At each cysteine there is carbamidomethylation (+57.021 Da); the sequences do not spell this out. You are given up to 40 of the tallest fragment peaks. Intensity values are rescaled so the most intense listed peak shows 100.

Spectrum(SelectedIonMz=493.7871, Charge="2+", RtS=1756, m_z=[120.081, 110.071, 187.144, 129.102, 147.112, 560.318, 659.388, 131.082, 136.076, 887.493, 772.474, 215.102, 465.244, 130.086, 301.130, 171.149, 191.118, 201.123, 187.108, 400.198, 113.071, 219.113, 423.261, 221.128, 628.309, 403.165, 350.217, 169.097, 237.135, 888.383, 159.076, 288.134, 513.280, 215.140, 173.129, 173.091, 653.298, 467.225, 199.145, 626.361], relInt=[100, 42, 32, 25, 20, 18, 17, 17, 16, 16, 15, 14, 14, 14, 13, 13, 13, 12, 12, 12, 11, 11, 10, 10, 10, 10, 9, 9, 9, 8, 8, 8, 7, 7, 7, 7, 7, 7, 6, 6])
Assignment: VDIVHYLK
Match confidence: very high, 99%
Could also be: nothing close
Modified residues: none; Chemical formula: C47H75N11O12; Theoretical neutral mass: 985.5597 Da; Precursor mass error: -0.0 ppm; Bond coverage: 6 of 7; Neutral mass: 985.560 Da; Order not fixed by the main ion series: Y6-L7
Peak labels: 110.071 Imm-H | 129.102 y1-H2O | 130.086 y1-NH3 | 136.076 Imm-Y | 147.112 y1 | 187.108 a2 | 215.102 b2 | 350.217 IVH internal | 400.198 VHY internal | 423.261 y3 | 465.244 DIVH internal | 513.280 IVHY internal | 560.318 y4 | 659.388 y5 | 772.474 y6 | 887.493 y7

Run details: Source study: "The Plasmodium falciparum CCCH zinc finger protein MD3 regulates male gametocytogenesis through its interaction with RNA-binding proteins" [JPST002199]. The study asks how the CCCH zinc finger protein MD3 controls male gametocyte development in Plasmodium falciparum. Proximity labelling (BioID) of MD3 in gametocytes, followed by mass spectrometry of the biotinylated proteins, was used to map its interaction network. Sample details: organism: Plasmodium falciparum. Cleavage enzyme: trypsin. Fragment ions were generated by HCD.